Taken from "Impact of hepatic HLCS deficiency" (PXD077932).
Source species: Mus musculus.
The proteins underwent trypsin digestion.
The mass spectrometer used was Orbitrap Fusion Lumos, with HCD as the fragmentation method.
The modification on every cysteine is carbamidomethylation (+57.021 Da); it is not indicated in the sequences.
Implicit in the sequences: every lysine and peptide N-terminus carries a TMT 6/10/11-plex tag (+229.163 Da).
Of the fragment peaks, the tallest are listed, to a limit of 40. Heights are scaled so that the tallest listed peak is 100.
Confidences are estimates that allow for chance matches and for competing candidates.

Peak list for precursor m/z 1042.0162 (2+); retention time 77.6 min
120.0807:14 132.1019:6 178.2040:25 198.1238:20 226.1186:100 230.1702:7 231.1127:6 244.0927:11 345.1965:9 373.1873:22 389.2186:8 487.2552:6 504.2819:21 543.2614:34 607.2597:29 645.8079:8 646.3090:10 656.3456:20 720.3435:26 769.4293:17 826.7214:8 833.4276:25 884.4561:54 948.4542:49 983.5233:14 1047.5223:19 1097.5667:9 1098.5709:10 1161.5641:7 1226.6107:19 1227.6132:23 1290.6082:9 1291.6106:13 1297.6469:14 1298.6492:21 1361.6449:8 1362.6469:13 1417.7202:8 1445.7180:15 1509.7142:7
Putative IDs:
1. DM[Oxidation]DLIDVNEAFAPQFL (confident)
Formula: C91[13C]4H144N19[15N]O30S | Calculated mass: 2082.0182 Da | Share of listed intensity explained: 71% | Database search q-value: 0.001 | Source protein: 3-ketoacyl-CoA thiolase, mitochondrial (Acaa2, Q8BWT1) | Location: 313-328 | Organism: Mus musculus | Measured neutral mass: 2082.018 Da
Fragment annotation:
- imm F, 120.0807
- y1, 132.1019
- intact tag, 230.1702
- b1, 345.1965
- internal PQF, 373.1873
- y3-H2O, 389.2186
- y4-NH3, 487.2552
- y4, 504.2819
- b3-CH4SO, 543.2614
- b3, 607.2597
- b4-CH4SO, 656.3456
- b4, 720.3435
- b5-CH4SO, 769.4293
- b5, 833.4276
- b6-CH4SO, 884.4561
- b6, 948.4542
- b7-CH4SO, 983.5233
- b7, 1047.5223
- b8-CH4SO, 1097.5667
- b8-CH4SO+i, 1098.5709
- b8, 1161.5641
- b9-CH4SO, 1226.6107
- b9-CH4SO+i, 1227.6132
- b9, 1290.6082
- b9+i, 1291.6106
- b10-CH4SO, 1297.6469
- b10-CH4SO+i, 1298.6492
- b10, 1361.6449
- b10+i, 1362.6469